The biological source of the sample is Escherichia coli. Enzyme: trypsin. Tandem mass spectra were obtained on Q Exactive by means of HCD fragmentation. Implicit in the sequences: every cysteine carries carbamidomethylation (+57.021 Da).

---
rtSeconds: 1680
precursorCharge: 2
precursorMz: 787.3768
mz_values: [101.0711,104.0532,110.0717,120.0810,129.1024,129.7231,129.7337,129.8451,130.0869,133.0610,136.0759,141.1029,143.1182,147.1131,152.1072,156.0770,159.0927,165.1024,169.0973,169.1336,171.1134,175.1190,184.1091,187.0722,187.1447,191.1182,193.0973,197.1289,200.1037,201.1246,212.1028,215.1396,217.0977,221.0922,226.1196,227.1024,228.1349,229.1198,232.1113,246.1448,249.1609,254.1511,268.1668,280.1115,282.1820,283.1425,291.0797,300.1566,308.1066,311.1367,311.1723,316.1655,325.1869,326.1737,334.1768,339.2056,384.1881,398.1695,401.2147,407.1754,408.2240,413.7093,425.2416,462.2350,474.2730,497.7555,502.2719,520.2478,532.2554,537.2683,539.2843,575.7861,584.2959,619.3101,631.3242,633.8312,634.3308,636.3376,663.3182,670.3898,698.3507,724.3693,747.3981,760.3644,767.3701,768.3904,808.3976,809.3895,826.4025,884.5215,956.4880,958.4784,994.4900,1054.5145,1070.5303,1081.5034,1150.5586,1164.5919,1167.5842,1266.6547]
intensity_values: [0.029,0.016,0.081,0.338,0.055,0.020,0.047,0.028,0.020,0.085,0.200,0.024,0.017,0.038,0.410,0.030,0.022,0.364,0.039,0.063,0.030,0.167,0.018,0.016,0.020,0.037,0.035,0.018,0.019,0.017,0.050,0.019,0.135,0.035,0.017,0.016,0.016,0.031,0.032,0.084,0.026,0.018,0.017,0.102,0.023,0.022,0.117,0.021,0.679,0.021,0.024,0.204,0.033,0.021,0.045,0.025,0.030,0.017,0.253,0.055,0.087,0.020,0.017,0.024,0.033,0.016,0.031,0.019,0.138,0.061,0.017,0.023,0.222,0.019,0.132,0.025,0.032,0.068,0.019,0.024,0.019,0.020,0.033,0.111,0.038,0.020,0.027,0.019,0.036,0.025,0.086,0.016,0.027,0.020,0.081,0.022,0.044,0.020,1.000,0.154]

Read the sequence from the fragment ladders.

For the precursor at m/z 787.3768 in charge state 2+, the neutral mass is 1572.739 Da.

y series from the C-terminal end, starting value H2O + H+ (19.018):
y1 175.1190: +156.1012 = R
y3 401.2147: +226.0957 = perhaps E + P (order unknown)
y4 532.2554: +131.0407 = M
y5 631.3242: +99.0688 = V
y6 760.3644: +129.0402 = E
y ion 956.4880: +196.1236 = perhaps P + V (order unknown)
y ion 1070.5303: +114.0423 = N
y ion 1167.5842: +97.0539 = P
y ion 1266.6547: +99.0705 = V
Subtract the last y ion from the whole peptide (MH+): 307.09 = perhaps C(+57.02) + F (order unknown)

Beginning at a proton (1.007), read the b ions from the N-terminus:
b2 308.1066: +307.0993 = perhaps C(+57.02) + F (order unknown)
b3 407.1754: +99.0688 = V

Combined: <307.0993>VPN<196.1236>EVM<226.0957>R. These steps give only the mass of each gap.

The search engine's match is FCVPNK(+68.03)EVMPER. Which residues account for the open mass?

FC(+57.02) weighs 307.099, for the gap of 307.0993.
K(+68.03) weighs 196.121, for the gap of 196.1236.
PE weighs 226.095, for the gap of 226.0957.
Total: 1572.743 Da calculated, 1572.739 Da from the precursor.

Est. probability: 99%
Fragment annotation: immonium M = 104.0532, immonium F = 120.0810, internal-VP-CO = 169.1336, y1 = 175.1190, internal-PN-CO = 184.1091, internal-VP = 197.1289, internal-EV-CO = 201.1246, internal-PN = 212.1028, internal-PE = 227.1024, internal-EV = 229.1198, a2 = 280.1115, b2 = 308.1066, internal-NK(+68.03) = 311.1723, internal-K(+68.03)E = 326.1737, y3-NH3 = 384.1881, y3 = 401.2147, b3 = 407.1754, internal-PNK(+68.03) = 408.2240, internal-K(+68.03)EV = 425.2416, y4 = 532.2554, internal-PNK(+68.03)E = 537.2683, internal-NK(+68.03)EV = 539.2843, y9-NH3++ = 575.7861, y9++ = 584.2959, y5 = 631.3242, y10++ = 633.8312, y10++ 13C = 634.3308, internal-PNK(+68.03)EV = 636.3376, y6 = 760.3644, y7 = 956.4880, y8 = 1070.5303, y9-NH3 = 1150.5586, y9 = 1167.5842, y10 = 1266.6547